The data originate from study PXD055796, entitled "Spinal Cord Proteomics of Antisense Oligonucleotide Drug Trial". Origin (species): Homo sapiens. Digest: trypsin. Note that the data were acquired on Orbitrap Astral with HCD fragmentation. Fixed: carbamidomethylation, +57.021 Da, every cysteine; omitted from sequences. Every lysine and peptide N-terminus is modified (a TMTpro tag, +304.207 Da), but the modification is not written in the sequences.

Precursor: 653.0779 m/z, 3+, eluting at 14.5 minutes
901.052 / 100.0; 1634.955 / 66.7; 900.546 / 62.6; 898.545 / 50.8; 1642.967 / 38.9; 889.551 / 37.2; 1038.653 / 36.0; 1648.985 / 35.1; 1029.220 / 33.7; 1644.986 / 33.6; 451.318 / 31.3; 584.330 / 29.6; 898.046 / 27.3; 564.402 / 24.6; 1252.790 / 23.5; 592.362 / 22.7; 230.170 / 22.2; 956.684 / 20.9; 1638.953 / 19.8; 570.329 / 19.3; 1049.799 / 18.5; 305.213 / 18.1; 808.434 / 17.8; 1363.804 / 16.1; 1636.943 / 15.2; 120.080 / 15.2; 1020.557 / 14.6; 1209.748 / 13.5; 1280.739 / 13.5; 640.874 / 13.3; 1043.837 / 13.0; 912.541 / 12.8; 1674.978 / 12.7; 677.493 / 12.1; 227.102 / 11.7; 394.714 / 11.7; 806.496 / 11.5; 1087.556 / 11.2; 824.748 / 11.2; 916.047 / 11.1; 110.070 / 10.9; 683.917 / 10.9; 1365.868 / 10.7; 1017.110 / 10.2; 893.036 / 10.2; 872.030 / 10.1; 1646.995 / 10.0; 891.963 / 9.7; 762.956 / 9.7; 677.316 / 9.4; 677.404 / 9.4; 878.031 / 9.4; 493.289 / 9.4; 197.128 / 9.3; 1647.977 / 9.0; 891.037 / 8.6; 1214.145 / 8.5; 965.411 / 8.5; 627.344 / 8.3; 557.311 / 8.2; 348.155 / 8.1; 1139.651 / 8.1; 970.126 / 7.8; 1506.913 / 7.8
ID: STVLTIPEIIIK with a sodium ion in place of a proton (+21.982 Da); the site is not settled (confidence 90%)
Neutral mass: 1956.212 Da
Labelled peaks:
- intact tag, 305.21
- y1, 451.32
- b2, 493.29
- y2, 564.40
- b3, 592.36
- y3, 677.49
- b5, 806.50
- y6, 1038.65
- y8, 1252.79
- b9, 1280.74
- y9, 1365.87
- b11, 1506.91